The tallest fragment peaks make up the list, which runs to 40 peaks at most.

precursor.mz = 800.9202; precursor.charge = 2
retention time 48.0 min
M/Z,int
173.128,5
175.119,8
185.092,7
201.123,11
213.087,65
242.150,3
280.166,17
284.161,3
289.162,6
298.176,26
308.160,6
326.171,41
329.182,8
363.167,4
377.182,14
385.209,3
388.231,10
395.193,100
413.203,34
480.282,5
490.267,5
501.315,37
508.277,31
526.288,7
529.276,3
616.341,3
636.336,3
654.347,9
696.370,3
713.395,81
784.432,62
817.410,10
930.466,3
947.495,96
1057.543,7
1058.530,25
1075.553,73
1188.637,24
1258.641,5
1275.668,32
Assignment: (+26)-EGISLQYAPDIVNR
ID confidence: 90%
Modifications: an acetaldehyde adduct on the N-terminus | Intensity explained: 95% | Cleavages seen: 12 of 13 | Order not shown by the fragments: E1-G2
What each peak is:
| m/z | ion |
|---|---|
| 173.13 | internal IS-CO |
| 175.12 | y1 |
| 185.09 | a2 |
| 201.12 | internal IS |
| 213.09 | b2 |
| 242.15 | internal LQ |
| 289.16 | y2 |
| 298.18 | a3 |
| 308.16 | b3-H2O |
| 326.17 | b3 |
| 329.18 | internal SLQ |
| 363.17 | internal QYA |
| 385.21 | a4 |
| 388.23 | y3 |
| 395.19 | b4-H2O |
| 413.20 | b4 |
| 501.32 | y4 |
| 508.28 | b5-H2O |
| 526.29 | b5 |
| 529.28 | y9-H2O++ |
| 616.34 | y5 |
| 636.34 | b6-H2O |
| 654.35 | b6 |
| 696.37 | y6-NH3 |
| 713.40 | y6 |
| 784.43 | y7 |
| 817.41 | b7 |
| 930.47 | y8-NH3 |
| 947.50 | y8 |
| 1057.54 | y9-H2O |
| 1058.53 | y9-NH3 |
| 1075.55 | y9 |
| 1188.64 | y10 |
| 1258.64 | y11-NH3 |
| 1275.67 | y11 |

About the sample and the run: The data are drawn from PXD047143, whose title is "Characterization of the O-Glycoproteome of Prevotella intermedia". In terms of species, the sample is from Prevotella intermedia ATCC 25611 = DSM 20706. Protease used: trypsin. The data come from Orbitrap Fusion Lumos.